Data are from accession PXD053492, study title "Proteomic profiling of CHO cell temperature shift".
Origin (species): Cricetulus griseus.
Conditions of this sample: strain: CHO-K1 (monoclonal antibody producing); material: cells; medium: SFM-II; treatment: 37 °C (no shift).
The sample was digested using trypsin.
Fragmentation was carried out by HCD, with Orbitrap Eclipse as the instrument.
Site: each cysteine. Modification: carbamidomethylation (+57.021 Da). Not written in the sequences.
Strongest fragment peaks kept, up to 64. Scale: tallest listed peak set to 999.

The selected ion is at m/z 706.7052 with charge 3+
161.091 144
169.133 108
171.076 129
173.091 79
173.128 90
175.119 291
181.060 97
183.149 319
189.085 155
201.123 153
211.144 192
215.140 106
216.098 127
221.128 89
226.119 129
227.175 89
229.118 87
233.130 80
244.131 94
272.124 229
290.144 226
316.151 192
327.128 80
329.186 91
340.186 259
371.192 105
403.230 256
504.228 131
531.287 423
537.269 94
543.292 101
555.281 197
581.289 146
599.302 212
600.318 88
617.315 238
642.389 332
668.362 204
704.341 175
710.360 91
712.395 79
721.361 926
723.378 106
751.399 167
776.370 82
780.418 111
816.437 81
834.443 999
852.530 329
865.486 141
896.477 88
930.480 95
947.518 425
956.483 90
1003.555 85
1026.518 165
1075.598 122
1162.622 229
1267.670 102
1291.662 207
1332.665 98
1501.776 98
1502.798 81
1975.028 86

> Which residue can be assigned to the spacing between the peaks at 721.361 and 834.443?
The residue mass of leucine or isoleucine (L/I) is 113.084, which matches the gap of 113.082.

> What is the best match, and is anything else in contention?
1. TSTVDLPIESQLLW(kyn)QLDR, probability 0.90

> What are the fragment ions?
[(161.091, "a2"), (171.076, "b2-H2O"), (173.128, "internal TV-CO"), (175.119, "y1"), (183.149, "internal LP-CO"), (189.085, "b2"), (201.123, "internal TV"), (211.144, "internal LP"), (216.098, "internal SQ"), (227.175, "internal LL"), (229.118, "internal DL"), (272.124, "b3-H2O"), (290.144, "y2"), (316.151, "internal TVD"), (340.186, "internal PIE"), (371.192, "b4-H2O"), (403.230, "y3"), (504.228, "b5"), (531.287, "y4"), (599.302, "b6-H2O"), (617.315, "b6"), (668.362, "internal PIESQL"), (704.341, "y5-NH3"), (721.361, "y5"), (751.399, "y12++"), (816.437, "y6-H2O"), (834.443, "y6"), (947.518, "y7"), (956.483, "b9"), (1075.598, "y8"), (1162.622, "y9"), (1291.662, "y10"), (1501.776, "y12")]

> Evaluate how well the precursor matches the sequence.
theoretical_mz=706.7074; error=-3.2 ppm.